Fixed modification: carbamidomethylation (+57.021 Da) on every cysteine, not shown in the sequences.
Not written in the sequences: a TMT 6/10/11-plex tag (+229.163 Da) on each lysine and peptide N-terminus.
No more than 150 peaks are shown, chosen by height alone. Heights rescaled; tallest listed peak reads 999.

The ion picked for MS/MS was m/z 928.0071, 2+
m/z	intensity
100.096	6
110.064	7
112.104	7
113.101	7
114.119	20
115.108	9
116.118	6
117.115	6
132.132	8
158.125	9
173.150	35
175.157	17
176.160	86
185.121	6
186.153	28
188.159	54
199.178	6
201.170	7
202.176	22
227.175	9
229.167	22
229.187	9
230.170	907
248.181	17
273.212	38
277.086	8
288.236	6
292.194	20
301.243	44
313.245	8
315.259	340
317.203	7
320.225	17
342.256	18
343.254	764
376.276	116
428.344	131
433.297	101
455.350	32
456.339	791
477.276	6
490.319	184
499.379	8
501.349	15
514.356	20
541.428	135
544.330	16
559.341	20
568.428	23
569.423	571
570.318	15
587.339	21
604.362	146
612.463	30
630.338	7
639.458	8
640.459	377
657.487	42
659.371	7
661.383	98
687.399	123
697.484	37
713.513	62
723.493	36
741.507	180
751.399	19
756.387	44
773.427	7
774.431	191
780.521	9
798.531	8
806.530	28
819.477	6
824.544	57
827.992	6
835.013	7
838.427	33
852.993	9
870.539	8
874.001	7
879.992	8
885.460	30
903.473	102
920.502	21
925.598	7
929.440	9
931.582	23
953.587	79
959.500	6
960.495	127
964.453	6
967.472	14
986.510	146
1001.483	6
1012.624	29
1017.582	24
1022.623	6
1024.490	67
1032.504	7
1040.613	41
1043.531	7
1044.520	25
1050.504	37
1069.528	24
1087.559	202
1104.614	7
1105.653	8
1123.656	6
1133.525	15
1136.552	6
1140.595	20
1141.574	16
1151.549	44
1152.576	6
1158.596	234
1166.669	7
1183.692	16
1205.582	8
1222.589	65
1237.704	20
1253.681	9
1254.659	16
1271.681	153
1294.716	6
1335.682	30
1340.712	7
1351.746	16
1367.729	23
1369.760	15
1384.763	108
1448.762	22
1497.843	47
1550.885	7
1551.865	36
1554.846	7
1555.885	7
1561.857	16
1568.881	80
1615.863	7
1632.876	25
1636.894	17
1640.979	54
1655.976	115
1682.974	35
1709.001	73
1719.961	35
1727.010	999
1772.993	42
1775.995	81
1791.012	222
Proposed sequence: LLLATM[Oxidation]ESM[Oxidation]NGGK, confident, 99%
Molecular formula: C73[13C]8H141N17[15N]2O25S2
Monoisotopic mass: 1853.9997 Da
Precursor mass error: -0.0 ppm
Protein match: Aldehyde dehydrogenase 1A1 (ALDH1A1, P00352)
Stretches of unproven order: none
Fragment annotation: 230.170 is intact tag, 456.339 is b2+, 343.254 is b1+, 569.423 is b3+, 640.459 is b4+, 315.259 is a1+, 774.431 is y6-CH4SO+, 490.319 is y3+, 741.507 is b5+, 604.362 is y4+, 541.428 is a3+, 428.344 is a2+, 687.399 is y5-CH4SO+, 376.276 is y1+, 903.473 is y7-CH4SO+, 433.297 is y2+, 953.587 is b7-CH4SO+, 1222.589 is y10-CH4SO+, 713.513 is a5+, 824.544 is b6-CH4SO+, 1151.549 is y9-CH4SO+, 1040.613 is b8-CH4SO+, 1050.504 is y8-CH4SO+, 723.493 is b5-H2O+, 838.427 is y6+, 612.463 is a4+, 1335.682 is y11-CH4SO+, 1017.582 is b7+, 1448.762 is y12-CH4SO+, 587.339 is y4-NH3+, 751.399 is y5+, 967.472 is y7+, 227.175 is LL internal, 277.086 is M[Oxidation]E internal, 870.539 is b6-H2O+, 1104.614 is b8+

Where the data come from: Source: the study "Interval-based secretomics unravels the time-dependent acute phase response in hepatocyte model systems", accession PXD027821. Biological source: Homo sapiens. Recorded for this sample: material: secretome (cell culture supernatant). Proteolysis was carried out with trypsin. Instrument of acquisition: Q Exactive.